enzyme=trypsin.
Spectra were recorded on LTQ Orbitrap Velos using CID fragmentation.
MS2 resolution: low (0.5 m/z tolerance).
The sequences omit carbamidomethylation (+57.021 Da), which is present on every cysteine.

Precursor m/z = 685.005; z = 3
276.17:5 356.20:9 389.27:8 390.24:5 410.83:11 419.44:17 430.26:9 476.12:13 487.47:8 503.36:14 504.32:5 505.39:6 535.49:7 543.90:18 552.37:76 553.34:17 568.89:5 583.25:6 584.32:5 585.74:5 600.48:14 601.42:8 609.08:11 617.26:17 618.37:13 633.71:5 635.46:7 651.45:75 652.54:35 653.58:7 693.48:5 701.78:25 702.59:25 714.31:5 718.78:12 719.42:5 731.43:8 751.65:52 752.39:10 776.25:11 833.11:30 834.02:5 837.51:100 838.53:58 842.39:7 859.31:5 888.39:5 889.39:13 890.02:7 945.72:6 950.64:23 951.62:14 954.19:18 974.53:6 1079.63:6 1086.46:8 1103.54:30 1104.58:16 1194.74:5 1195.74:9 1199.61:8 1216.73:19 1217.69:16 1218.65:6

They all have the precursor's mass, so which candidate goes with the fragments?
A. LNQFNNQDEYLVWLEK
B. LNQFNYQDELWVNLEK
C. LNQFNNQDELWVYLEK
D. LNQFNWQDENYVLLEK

C, namely LNQFNNQDELWVYLEK. b and y ions with a match: 15 for A, 7 for B, 20 for C and 9 for D.

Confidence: 99%
Matched peaks:
mz,ion
276.17,y(2)
356.20,b(3)
389.27,y(3)
419.44,y(6) 2+
430.26,b(7) 2+
476.12,y(7) 2+
503.36,b(4)
504.32,b(4) isotope
552.37,y(4)
553.34,y(4) isotope
609.08,b(10) 2+
617.26,b(5)
651.45,y(5)
652.54,y(5) isotope
701.78,b(11) 2+
714.31,b(6)-NH3
718.78,y(11) 2+
731.43,b(6)
751.65,b(12) 2+
776.25,y(12) 2+
833.11,b(13) 2+
837.51,y(6)
838.53,y(6) isotope
842.39,b(7)-NH3
889.39,b(14) 2+
950.64,y(7)
951.62,y(7) isotope
954.19,b(15) 2+
974.53,b(8)
1079.63,y(8)
1103.54,b(9)
1104.58,b(9) isotope
1194.74,y(9)
1199.61,b(10)-NH3
1216.73,b(10)
1217.69,b(10) isotope